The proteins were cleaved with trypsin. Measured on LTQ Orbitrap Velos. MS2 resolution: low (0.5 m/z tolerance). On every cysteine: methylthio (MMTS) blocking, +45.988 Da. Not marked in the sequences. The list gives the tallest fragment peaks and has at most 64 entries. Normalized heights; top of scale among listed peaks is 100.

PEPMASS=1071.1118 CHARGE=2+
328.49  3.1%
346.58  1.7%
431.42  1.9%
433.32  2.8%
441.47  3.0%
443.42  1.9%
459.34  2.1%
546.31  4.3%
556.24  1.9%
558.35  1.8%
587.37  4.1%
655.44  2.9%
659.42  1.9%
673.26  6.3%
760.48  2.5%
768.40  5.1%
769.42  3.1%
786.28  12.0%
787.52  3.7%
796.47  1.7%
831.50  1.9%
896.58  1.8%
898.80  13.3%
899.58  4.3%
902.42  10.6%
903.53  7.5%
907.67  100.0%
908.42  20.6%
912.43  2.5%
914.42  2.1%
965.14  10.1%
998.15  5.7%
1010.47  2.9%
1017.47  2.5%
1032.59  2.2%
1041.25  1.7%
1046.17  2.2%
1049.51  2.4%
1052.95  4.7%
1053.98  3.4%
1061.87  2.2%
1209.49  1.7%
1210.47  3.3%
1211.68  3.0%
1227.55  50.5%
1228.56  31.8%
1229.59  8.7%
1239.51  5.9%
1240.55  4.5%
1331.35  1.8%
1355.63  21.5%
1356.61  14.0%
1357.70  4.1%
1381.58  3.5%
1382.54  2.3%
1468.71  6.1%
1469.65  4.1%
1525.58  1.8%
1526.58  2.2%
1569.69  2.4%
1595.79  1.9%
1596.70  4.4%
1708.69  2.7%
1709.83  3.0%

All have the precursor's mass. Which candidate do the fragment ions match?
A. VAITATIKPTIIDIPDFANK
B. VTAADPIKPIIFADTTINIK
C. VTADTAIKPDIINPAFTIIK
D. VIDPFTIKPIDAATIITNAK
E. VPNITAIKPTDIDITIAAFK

D, sequence VIDPFTIKPIDAATIITNAK.

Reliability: 0.99
Annotation:
546.31 y5
760.48 y7 +TI
902.42 y9 +AA
1017.47 y10 +D
1227.55 y12 +PI
1355.63 y13 +K
1468.71 y14 +I
1569.69 y15 +T
907.67 y17(2+) +PF
965.14 y18(2+) +D
673.26 b6
786.28 b7 +I
914.42 b8 +K
1239.51 b11 +PID
1381.58 b13 +AA
1595.79 b15 +TI
1210.47 y12-NH3
768.40 b7-H2O
898.80 y17-H2O(2+) or y17-NH3(2+)
769.42 b7-H2O+i
903.53 y9+i
1228.56 y12+i
1240.55 b11+i
1356.61 y13+i
1382.54 b13+i
1469.65 y14+i